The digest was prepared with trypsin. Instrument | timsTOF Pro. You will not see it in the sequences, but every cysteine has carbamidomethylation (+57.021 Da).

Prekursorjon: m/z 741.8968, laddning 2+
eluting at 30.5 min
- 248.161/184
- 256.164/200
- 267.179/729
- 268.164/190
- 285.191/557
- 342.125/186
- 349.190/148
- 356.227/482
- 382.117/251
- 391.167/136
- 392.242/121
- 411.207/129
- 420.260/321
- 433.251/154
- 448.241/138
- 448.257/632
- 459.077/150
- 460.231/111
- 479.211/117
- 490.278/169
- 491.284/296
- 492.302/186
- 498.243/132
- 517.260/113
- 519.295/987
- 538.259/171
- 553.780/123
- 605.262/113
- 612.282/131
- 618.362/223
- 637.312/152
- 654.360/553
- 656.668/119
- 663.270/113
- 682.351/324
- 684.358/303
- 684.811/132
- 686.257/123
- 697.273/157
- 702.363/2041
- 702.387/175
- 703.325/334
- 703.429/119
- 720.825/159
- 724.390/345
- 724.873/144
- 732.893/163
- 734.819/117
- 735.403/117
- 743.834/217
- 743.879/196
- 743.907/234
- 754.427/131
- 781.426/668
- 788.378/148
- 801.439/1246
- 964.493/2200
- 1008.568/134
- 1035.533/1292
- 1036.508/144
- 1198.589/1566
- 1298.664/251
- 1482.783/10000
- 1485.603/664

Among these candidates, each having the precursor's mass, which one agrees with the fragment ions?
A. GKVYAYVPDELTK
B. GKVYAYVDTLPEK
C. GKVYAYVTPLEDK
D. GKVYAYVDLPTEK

Answer: A, GKVYAYVPDELTK.

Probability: 99%
Marked peaks: 248.161 y2; 267.179 b3-H2O; 268.164 b3-NH3; 285.191 b3; 420.260 a4; 448.257 b4; 490.278 y4; 519.295 b5; 654.360 a6; 682.351 b6; 684.358 y6-H2O; 702.363 y6; 732.893 p-H2O++; 781.426 b7; 801.439 y7; 964.493 y8; 1035.533 y9; 1198.589 y10; 1482.783 p